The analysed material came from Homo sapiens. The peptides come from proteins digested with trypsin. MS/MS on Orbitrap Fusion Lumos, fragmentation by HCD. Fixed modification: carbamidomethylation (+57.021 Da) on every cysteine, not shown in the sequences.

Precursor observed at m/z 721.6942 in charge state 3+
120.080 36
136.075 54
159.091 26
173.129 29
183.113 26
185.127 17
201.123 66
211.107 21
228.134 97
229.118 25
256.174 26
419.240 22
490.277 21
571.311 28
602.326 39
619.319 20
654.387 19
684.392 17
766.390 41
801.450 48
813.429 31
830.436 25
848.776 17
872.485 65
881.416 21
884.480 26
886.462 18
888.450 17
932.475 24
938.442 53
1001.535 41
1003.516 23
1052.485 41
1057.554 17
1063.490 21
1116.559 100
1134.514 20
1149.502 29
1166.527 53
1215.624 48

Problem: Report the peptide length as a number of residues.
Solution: A total of 19 residues.

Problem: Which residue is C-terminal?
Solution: Lysine [K].

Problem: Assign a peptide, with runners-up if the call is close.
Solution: VTEQLIEAINNGDFEAYTK[Label:13C(6)15N(2)], secure

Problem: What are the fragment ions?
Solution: {"256.174": "y2", "419.240": "y3", "490.277": "y4", "619.319": "y5", "766.390": "y6", "881.416": "y7", "938.442": "y8", "1052.485": "y9", "1166.527": "y10", "201.123": "b2", "571.311": "b5", "684.392": "b6", "813.429": "b7", "884.480": "b8", "1149.502": "y10-NH3", "183.113": "b2-H2O", "173.129": "a2", "185.127": "internal AI", "228.134": "internal IN", "120.080": "F immonium", "136.075": "Y immonium"}

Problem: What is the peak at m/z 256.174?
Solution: The peak at m/z 256.174 belongs to y2, i.e. the last 2 residues (TK), charge 1+.

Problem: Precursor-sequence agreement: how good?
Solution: theoretical_mz=721.6947; error=-0.7 ppm.

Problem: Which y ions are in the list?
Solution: y2, y3, y4, y5, y6, y7, y8, y9 and y10.

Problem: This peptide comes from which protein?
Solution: Calcium/calmodulin-dependent protein kinase type II subunit delta (CAMK2D, Q13557), residues 353 to 371.